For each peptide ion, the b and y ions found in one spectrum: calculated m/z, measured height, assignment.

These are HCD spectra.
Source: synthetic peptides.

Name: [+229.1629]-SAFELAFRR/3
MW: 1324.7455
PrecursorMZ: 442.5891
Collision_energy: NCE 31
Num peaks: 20
175.119 44 y1
239.648 4 y3^2
275.166 10 y4^2
317.202 5 b1
331.220 3 y2
331.708 90 y5^2
388.239 35 b2
396.230 3 y6^2
469.764 4 y7^2
478.288 11 y3
505.283 7 y8^2
535.308 52 b3
549.326 19 y4
576.324 22 b8^2
662.410 6 y5
664.350 100 b4
777.434 16 b5
791.452 2 y6
848.472 7 b6
995.540 3 b7

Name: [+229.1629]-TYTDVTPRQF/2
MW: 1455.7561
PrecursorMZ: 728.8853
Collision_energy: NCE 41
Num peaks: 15
166.086 3 y1
294.145 6 y2
331.218 17 b1
494.281 10 b2
547.299 18 y4
582.317 6 b8^2
595.329 7 b3
648.346 5 y5
710.356 100 b4
747.415 41 y6
809.424 24 b5
862.442 5 y7
910.472 17 b6
963.489 7 y8
1126.553 9 y9

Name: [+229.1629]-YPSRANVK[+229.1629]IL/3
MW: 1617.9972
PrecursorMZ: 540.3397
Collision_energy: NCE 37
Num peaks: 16
132.102 6 y1
245.186 7 y2
367.213 33 b4^2
393.234 82 b1
402.732 4 b5^2
459.753 6 b6^2
509.288 5 b7^2
521.850 4 y7^2
565.366 4 y8^2
577.318 13 b3
602.444 43 y3
613.893 100 y9^2
701.512 13 y4
815.555 14 y5
886.592 17 y6
1017.568 5 b7

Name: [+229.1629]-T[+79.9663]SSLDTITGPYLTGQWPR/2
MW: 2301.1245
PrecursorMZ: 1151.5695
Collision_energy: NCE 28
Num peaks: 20
175.119 15 y1
272.172 55 y2
411.184 93 b1
458.251 23 y3
498.216 14 b2
585.248 12 b3
643.331 26 y5
698.332 25 b4
744.379 24 y6
813.359 100 b5
857.463 18 y7
1027.491 13 b7
1117.579 40 y9
1128.539 12 b8
1174.600 67 y10
1275.648 66 y11
1388.732 16 y12
1489.780 59 y13
1604.807 21 y14
1891.955 14 y17

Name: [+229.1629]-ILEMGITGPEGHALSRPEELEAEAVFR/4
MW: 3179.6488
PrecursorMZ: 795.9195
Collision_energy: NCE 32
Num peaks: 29
175.119 20 y1
343.254 13 b1
456.338 7 b2
492.293 7 y4
585.381 27 b3
618.655 20 y16^3
637.662 13 y17^3
692.373 7 y6
713.027 53 y19^3
716.421 13 b4
732.034 60 y20^3
732.890 7 b12^2
765.717 47 y21^3
768.408 13 b13^2
773.443 100 b5
787.421 13 b20^3
823.431 27 y14^2
824.950 7 b14^2
858.949 53 y15^2
886.527 40 b6
927.479 27 y16^2
934.499 13 y8
955.990 40 y17^2
987.575 27 b7
1020.511 13 y18^2
1044.596 20 b8
1069.037 60 y19^2
1097.548 60 y20^2
1148.072 53 y21^2

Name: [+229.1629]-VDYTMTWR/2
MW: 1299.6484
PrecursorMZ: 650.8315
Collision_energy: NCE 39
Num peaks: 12
175.119 74 y1
329.239 37 b1
361.198 12 y2
444.266 100 b2
462.246 6 y3
607.329 31 b3
694.334 9 y5
708.377 47 b4
839.417 25 b5
857.397 45 y6
940.465 14 b6
972.424 14 y7

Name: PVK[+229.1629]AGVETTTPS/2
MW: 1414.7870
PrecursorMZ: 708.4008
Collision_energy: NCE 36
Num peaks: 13
197.128 4 b2
203.103 100 y2
304.150 9 y3
391.260 7 b6^2
455.782 14 b7^2
506.305 8 b8^2
554.386 31 b3
625.423 14 b4
682.445 12 b5
781.513 16 b6
910.556 17 b7
1011.604 8 b8
1112.651 7 b9

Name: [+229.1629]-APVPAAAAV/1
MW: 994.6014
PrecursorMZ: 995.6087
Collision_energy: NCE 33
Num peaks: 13
189.123 2 y2
301.207 57 b1
331.198 2 y4
398.260 23 b2
497.328 100 b3
499.287 39 y6
594.381 2 b4
598.356 1 y7
665.418 20 b5
695.409 9 y8
736.456 21 b6
807.493 17 b7
878.530 10 b8

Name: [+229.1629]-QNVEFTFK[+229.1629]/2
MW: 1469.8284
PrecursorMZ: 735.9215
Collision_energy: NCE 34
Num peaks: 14
358.229 100 b1
376.276 75 y1
472.272 79 b2
523.344 50 y2
571.340 57 b3
624.392 56 y3
700.383 81 b4
771.460 62 y4
847.451 34 b5
900.503 49 y5
948.499 21 b6
999.571 16 y6
1095.567 13 b7
1113.614 39 y7

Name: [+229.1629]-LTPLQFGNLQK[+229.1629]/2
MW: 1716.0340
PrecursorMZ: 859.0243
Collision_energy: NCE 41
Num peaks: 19
343.254 100 b1
376.276 46 y1
444.302 62 b2
504.334 26 y2
541.355 2 b3
617.418 12 y3
654.439 13 b4
731.461 6 y4
782.497 12 b5
788.483 15 y5
929.566 3 b6
935.551 12 y6
986.587 2 b7
1063.610 4 y7
1100.630 5 b8
1176.694 2 y8
1213.714 1 b9
1273.747 7 y9
1374.794 1 y10

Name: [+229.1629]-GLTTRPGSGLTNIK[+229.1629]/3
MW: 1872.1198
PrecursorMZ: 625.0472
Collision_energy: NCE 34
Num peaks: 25
287.192 11 b1
352.729 3 y4^2
376.276 100 y1
379.740 79 b5^2
400.276 17 b2
456.777 5 b7^2
489.360 35 y2
500.293 5 b8^2
501.323 16 b3
528.804 12 b9^2
558.335 28 y9^2
585.346 12 b10^2
602.371 16 b4
603.403 48 y3
635.869 12 b11^2
636.385 11 y10^2
686.909 9 y11^2
692.891 37 b12^2
704.450 48 y4
737.433 19 y12^2
749.433 19 b13^2
793.975 11 y13^2
817.534 6 y5
874.556 10 y6
1115.662 26 y9

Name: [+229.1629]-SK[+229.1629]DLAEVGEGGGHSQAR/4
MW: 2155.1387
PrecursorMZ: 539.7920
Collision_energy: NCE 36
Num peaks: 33
175.119 7 y1
246.156 3 y2
299.656 14 y5^2
328.167 5 y6^2
356.678 8 y7^2
374.215 7 y3
385.189 20 y8^2
395.247 29 b3^2
449.710 1 y9^2
451.789 16 b4^2
461.247 36 y4
478.221 9 y10^2
487.308 29 b5^2
527.755 2 y11^2
551.829 100 b6^2
565.974 1 b13^3
594.984 2 b14^3
598.306 9 y5
601.363 23 b7^2
629.874 39 b8^2
637.671 1 b15^3
655.327 6 y6
661.350 1 b16^3
694.395 17 b9^2
712.349 9 y7
722.906 10 b10^2
751.417 11 b11^2
769.370 25 y8
779.927 19 b12^2
898.413 6 y9
955.434 16 y10
1054.502 4 y11
1102.651 1 b6

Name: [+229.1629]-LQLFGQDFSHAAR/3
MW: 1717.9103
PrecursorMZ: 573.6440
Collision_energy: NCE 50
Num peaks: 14
175.119 29 y1
227.630 8 y4^2
246.156 9 y2
271.146 2 y5^2
317.193 20 y3
343.254 76 b1
454.252 8 y4
471.313 100 b2
541.284 9 y5
584.397 20 b3
688.353 5 y6
731.465 3 b4
788.487 1 b5
803.379 2 y7

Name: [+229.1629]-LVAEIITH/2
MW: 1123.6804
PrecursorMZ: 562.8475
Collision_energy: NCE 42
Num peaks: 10
156.077 69 y1
257.124 22 y2
343.254 19 b1
370.208 1 y3
442.323 18 b2
513.360 22 b3
642.402 100 b4
755.486 32 b5
868.570 5 b6
969.618 2 b7